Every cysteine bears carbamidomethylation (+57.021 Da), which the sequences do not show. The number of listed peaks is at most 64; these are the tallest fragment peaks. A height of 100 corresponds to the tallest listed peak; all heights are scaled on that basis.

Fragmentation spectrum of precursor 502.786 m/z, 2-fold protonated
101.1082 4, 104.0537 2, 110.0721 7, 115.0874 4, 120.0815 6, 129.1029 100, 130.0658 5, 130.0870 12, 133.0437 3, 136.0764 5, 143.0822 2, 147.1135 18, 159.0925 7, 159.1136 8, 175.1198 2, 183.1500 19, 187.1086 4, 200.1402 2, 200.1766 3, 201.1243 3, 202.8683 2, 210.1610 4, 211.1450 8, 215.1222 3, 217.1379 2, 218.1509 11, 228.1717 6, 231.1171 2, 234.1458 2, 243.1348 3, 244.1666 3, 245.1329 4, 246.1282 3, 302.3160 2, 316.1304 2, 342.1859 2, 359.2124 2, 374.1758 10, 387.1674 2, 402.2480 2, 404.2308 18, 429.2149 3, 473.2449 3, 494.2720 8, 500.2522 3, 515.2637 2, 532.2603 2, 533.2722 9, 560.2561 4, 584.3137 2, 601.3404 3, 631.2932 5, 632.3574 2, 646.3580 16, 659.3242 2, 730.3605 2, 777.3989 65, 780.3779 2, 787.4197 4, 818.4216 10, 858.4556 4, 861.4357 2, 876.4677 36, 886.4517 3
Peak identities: [(147.11, "y(1)"), (218.15, "y(2)"), (404.23, "y(3)"), (533.27, "y(4)"), (646.36, "y(5)"), (777.40, "y(6)"), (876.47, "y(7)"), (228.17, "b(2)"), (359.21, "b(3)"), (601.34, "b(5)"), (787.42, "b(6)"), (858.46, "b(7)"), (129.10, "y(1)-H2O"), (130.09, "y(1)-NH3"), (200.14, "y(2)-H2O"), (201.12, "y(2)-NH3"), (515.26, "y(4)-H2O"), (210.16, "b(2)-H2O"), (211.15, "b(2)-NH3"), (342.19, "b(3)-NH3"), (584.31, "b(5)-NH3"), (101.11, "a(1)"), (200.18, "a(2)"), (494.27, "parent-NH3++"), (217.14, "ML-CO internal"), (231.12, "VM internal"), (243.13, "LE internal"), (245.13, "ML internal"), (316.13, "EW internal"), (374.18, "MLE internal"), (387.17, "EWA internal"), (429.21, "LEW internal"), (473.24, "VMLE internal"), (500.25, "LEWA internal"), (560.26, "MLEW internal"), (104.05, "imm M"), (159.09, "imm W")]
Match: KVMLEWAK - 0.99
Chemical formula: C47H77N11O11S
Calculated mass: 1003.5525 Da
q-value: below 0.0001
Protein: NACHT, LRR and PYD domains-containing protein 9 (NLRP9, Q288C4)
Location: 168-175
Order taken from the database: none

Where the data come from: Species sampled: Bos taurus. Sample details: material: in vitro matured oocytes (pool of 200). Protein cleavage by trypsin. Data were collected on Q Exactive.